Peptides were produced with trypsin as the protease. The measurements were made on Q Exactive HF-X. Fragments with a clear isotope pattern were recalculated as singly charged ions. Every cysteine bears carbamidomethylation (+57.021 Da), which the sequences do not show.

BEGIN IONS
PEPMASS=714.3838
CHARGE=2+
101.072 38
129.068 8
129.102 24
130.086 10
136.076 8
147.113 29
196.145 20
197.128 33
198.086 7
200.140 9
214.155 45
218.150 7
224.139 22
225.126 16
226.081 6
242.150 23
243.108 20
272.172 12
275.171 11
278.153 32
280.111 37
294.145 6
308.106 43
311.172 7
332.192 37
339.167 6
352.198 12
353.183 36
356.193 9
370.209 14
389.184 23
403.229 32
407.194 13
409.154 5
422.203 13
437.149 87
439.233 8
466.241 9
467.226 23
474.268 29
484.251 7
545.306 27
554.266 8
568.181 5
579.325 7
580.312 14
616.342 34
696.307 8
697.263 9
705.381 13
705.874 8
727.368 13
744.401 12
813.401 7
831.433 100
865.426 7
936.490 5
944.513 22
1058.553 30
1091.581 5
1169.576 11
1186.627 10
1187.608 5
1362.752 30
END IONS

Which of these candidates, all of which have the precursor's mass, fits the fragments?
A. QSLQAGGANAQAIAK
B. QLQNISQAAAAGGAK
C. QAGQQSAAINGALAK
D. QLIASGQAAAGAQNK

Candidate B.

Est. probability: 99%
Assignments:
- 101.07: a1
- 129.10: y1-H2O
- 130.09: y1-NH3
- 147.11: y1
- 200.14: y2-H2O
- 214.16: a2
- 218.15: y2
- 224.14: b2-H2O
- 225.13: b2-NH3
- 242.15: b2
- 243.11: internal QN
- 275.17: y3
- 332.19: y4
- 352.20: b3-H2O
- 353.18: b3-NH3
- 356.19: internal LQN
- 370.21: b3
- 403.23: y5
- 466.24: b4-H2O
- 467.23: b4-NH3
- 474.27: y6
- 484.25: b4
- 545.31: y7
- 579.33: b5-H2O
- 580.31: b5-NH3
- 616.34: y8
- 705.38: p-H2O²⁺
- 705.87: p-NH3²⁺
- 727.37: y9-NH3
- 744.40: y9
- 831.43: y10
- 936.49: b9-H2O
- 944.51: y11
- 1058.55: y12
- 1186.63: y13